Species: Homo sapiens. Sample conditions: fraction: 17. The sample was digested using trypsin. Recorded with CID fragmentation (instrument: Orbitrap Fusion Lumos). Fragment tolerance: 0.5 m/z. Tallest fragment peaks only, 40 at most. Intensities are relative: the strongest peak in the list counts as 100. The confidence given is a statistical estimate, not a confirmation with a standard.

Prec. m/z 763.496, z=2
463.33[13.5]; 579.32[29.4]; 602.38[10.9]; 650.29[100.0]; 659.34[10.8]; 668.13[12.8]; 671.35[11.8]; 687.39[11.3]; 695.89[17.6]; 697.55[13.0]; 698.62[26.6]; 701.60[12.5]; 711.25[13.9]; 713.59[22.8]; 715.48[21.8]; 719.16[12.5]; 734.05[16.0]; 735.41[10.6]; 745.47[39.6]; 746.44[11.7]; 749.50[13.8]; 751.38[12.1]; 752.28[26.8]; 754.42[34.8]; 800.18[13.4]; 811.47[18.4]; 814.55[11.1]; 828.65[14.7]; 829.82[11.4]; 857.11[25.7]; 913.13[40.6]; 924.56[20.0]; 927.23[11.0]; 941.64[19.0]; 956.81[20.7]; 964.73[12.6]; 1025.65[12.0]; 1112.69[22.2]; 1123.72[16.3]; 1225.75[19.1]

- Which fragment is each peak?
  698.62 y6
811.47 y7 +L
924.56 y8 +L
1025.65 y9 +T
1112.69 y10 +S
1225.75 y11 +L
602.38 b4
715.48 b5 +L
828.65 b6 +L
941.64 b7 +I
697.55 b5-H2O
1123.72 b9-H2O
687.39 a5
754.42 p-H2O++

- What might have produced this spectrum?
  * (+229.16)-ALSTLLISIPLR [very strong, 99%]

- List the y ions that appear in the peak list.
  y6, y7, y8, y9, y10 and y11.